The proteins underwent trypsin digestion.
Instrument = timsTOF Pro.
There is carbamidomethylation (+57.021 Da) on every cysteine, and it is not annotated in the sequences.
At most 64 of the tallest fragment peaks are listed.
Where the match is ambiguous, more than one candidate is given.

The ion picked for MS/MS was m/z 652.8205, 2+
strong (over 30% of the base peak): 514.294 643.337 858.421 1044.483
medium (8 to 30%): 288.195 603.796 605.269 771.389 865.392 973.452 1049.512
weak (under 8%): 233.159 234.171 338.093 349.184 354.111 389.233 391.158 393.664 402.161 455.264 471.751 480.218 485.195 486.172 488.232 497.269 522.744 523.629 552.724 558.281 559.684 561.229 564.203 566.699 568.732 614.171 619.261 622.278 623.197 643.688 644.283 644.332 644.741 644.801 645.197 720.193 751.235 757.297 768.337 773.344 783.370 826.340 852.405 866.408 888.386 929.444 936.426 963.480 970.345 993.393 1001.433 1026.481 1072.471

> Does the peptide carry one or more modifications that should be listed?
Yes, the peptide is modified: deamidation on N4.

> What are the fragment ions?
y4 at 514.294 | y5 +E at 643.337 | y6 +Q at 771.389 | y7 +S at 858.421 | y8 +N[+0.9840] at 973.452 | y9 +A at 1044.483 | y9²⁺ at 522.744 | y4-NH3 at 497.269 | y9-H2O at 1026.481 | b7-H2O at 773.344 | a2 at 233.159

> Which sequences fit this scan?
{"FIAN[+0.9840]SQEPEIR": "secure"}

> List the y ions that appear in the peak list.
y4, y5, y6, y7, y8 and y9.

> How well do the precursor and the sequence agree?
The calculated value is m/z 652.8277, and the resulting error is -11.0 ppm.